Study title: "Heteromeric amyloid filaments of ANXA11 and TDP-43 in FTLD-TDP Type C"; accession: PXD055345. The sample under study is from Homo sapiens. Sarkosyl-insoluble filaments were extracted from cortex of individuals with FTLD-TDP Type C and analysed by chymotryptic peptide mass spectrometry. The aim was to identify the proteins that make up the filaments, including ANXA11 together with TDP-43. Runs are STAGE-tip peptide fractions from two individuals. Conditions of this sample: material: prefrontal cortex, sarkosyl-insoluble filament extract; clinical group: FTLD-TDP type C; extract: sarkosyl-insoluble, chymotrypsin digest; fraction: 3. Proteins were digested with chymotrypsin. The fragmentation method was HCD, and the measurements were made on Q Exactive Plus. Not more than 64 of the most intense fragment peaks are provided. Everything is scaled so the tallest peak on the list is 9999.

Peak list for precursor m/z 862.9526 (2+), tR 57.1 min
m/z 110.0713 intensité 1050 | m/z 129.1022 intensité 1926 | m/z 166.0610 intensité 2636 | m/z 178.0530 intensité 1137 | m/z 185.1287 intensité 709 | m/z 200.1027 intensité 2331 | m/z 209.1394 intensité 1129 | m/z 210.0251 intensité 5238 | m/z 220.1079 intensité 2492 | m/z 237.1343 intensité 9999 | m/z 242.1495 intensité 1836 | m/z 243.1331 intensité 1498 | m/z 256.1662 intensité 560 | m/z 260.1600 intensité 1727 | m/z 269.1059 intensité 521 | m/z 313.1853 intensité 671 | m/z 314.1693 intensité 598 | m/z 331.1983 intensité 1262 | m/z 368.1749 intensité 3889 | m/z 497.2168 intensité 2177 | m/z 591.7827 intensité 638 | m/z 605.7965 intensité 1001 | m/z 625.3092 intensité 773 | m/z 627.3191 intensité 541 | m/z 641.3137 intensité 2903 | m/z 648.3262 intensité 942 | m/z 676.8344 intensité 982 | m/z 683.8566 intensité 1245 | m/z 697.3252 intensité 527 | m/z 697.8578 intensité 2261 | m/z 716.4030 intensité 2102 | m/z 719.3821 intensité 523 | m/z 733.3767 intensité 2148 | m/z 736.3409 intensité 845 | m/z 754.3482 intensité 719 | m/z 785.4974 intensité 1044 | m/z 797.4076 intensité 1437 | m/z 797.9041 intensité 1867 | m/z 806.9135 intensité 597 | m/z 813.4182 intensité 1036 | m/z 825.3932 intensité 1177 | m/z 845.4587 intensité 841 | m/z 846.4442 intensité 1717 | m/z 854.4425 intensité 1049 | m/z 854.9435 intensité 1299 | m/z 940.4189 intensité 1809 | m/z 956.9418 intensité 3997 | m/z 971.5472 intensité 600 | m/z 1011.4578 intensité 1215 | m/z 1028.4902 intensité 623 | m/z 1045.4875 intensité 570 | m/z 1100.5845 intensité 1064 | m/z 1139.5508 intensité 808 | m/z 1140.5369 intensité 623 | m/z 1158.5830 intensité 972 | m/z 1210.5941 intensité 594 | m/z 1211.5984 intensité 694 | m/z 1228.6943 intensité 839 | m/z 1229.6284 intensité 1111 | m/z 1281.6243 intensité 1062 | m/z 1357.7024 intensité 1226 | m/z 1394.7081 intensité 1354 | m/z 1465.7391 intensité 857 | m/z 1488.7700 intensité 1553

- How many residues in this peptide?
  Number of residues: 16.

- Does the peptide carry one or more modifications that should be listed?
  Modifications to report: none.

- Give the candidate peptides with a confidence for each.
  VHMEKEADAKAAIAQL
Probability: 99%

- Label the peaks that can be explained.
  y2 (260.1600); y3 (331.1983); y10 (971.5472); y11 (1100.5845); y12 (1228.6943); y14 (1488.7700); y15(2+) (813.4182); b2 (237.1343); b3 (368.1749); b4 (497.2168); b5 (625.3092); b6 (754.3482); b7 (825.3932); b8 (940.4189); b9 (1011.4578); b10 (1139.5508); b11 (1210.5941); b11(2+) (605.7965); b12 (1281.6243); b12(2+) (641.3137); b13 (1394.7081); b13(2+) (697.8578); b14 (1465.7391); b14(2+) (733.3767); b15(2+) (797.4076); y2-H2O (242.1495); y2-NH3 (243.1331); y3-H2O (313.1853); y3-NH3 (314.1693); b6-H2O (736.3409); a2 (209.1394); p-NH3(2+) (854.4425); AI internal (185.1287); AQ internal (200.1027); AAI internal (256.1662); HM internal (269.1059); imm(H) (110.0713); b15(2+) 13C (797.9041); p-NH3(2+) 13C (854.9435); b11 13C (1211.5984)

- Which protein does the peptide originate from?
  RNA-binding protein 14 (RBM14, Q96PK6), residues 117 to 132.

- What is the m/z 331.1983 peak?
  It is y3 at m/z 331.1983: the last 3 residues (AQL), charge 1+.

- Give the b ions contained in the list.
  b2, b3, b4, b5, b6, b7, b8, b9, b10, b11, b12, b13, b14 and b15.